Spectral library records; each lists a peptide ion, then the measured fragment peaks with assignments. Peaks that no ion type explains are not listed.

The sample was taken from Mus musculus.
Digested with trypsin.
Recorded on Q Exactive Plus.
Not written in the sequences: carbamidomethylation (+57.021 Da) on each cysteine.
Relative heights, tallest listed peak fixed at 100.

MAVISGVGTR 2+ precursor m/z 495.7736
72.081 90 immonium V
74.061 7 immonium T
86.097 100 immonium L/I
104.053 32 immonium M
112.087 4 immonium R-NH3
143.118 9 internal-AV-CO
158.092 8 y(1)-NH3
159.077 5 internal-GT
171.113 6 internal-AV
173.128 5 internal-IS-CO
175.090 34 a(2)
175.119 32 y(1)
185.165 19 internal-VI-CO
201.123 5 internal-IS
203.084 62 b(2)
213.159 4 internal-VI
258.144 8 internal-ISG
302.153 34 b(3)
316.162 3 y(3)-NH3
333.188 4 y(3)
489.277 18 y(5)
576.309 68 y(6)
689.390 51 y(7)
788.458 27 y(8)
859.498 12 y(9)
Confidence: almost certain

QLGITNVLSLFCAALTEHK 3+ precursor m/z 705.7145
147.113 12 y(1)
173.129 14 internal-LS-CO
183.113 7 internal-LS-H2O
186.123 13 internal-NV-CO
201.123 17 internal-LS
214.118 14 internal-NV
214.155 64 a(2)
216.098 53 internal-TN
225.123 23 b(2)-NH3
242.150 24 b(2)
266.162 21 y(2)-H2O
267.108 6 internal-EH
281.161 5 b(3)-H2O
284.171 48 y(2)
299.171 13 b(3)
303.110 5 internal-CAA
308.106 6 internal-FC
315.166 35 internal-TNV
327.201 11 internal-NVL
394.243 10 b(4)-H2O
413.213 13 y(3)
428.249 6 internal-ITNV
496.274 18 b(5)-NH3
514.261 42 y(4)
609.337 32 b(6)-H2O
627.345 47 b(6)
698.383 62 y(6)
708.403 47 b(7)-H2O
709.393 36 b(7)-NH3
726.414 17 b(7)
751.408 6 y(7)-H2O
769.419 62 y(7)
821.485 12 b(8)-H2O
908.520 32 b(9)-H2O
911.443 5 y(8)-H2O
912.430 5 y(8)-NH3
929.451 100 y(8)
1021.594 13 b(10)-H2O
1058.502 5 y(9)-H2O
1076.519 89 y(9)
1168.665 5 b(11)-H2O
1189.602 32 y(10)
1258.633 6 y(11)-H2O
1276.636 78 y(11)
1389.721 31 y(12)
Confidence: almost certain

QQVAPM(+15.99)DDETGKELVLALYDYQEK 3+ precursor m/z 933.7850
215.139 7 internal-EL-CO
239.113 30 b(2)-H2O
240.097 66 b(2)-NH3
243.134 5 internal-EL
245.095 7 internal-PM(+15.99)
257.124 38 b(2)
258.145 7 y(2)-H2O
276.156 13 y(2)
292.129 5 internal-YQ
338.182 28 b(3)-H2O
339.166 100 b(3)-NH3
356.193 19 b(3)
360.124 9 internal-PM(+15.99)D
386.203 11 y(3)-H2O
387.187 12 y(3)-NH3
404.212 10 y(3)
409.219 56 b(4)-H2O
410.204 23 b(4)-NH3
427.230 9 b(4)
567.276 52 y(4)
604.192 13 internal-PM(+15.99)DDE
682.307 29 y(5)
705.239 6 internal-PM(+15.99)DDET
714.310 6 b(13)-H2O++
845.367 61 y(6)
958.451 52 y(7)
1012.396 10 b(9)-H2O
1029.487 78 y(8)
1113.457 7 b(10)-H2O
1142.572 80 y(9)
1155.069 11 y(20)-CH4SO++
1187.065 18 y(20)++
1222.581 5 y(21)++
1241.642 33 y(10)
1354.725 18 y(11)
1428.599 6 b(13)-NH3
1483.763 15 y(12)
1668.886 6 y(14)
Confidence: almost certain